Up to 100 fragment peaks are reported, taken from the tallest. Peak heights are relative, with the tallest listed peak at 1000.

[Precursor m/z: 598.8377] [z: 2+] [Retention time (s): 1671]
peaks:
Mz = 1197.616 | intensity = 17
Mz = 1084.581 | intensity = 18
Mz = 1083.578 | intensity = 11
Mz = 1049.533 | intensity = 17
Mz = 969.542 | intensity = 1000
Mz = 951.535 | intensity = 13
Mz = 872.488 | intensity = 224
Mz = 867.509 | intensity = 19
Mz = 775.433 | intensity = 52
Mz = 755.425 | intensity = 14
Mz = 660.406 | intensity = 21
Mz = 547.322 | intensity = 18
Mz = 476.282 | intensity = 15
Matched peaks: y4 = 476.282, y5 +A = 547.322, y6 +L = 660.406, y7 +D = 775.433, y8 +P = 872.488, y9 +P = 969.542, y10 +N = 1083.578, y9-H2O = 951.535
Interpretation: LNPPDLATSLR
ID confidence: 0.99
Modifications: none; Formula: C52H89N15O17; Calculated mass: 1195.6561 Da; Error: +4.0 ppm; Intensity explained: 94%; Bond coverage: 7 of 10; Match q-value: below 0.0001; Order taken from the database: T8-R11

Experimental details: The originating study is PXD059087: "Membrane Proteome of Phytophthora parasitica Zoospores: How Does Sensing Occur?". The biological material was derived from Phytophthora nicotianae. Conditions of this sample: material: zoospore flagella membrane fraction; time: zoospore stage; medium: V8 liquid medium, then 2% water agar for 7 days, zoospores released in water; extract: membrane-enriched (Mem-PER), SDS-PAGE gel band in-gel tryptic digest. Proteolysis was carried out with trypsin. Data acquired on timsTOF Pro.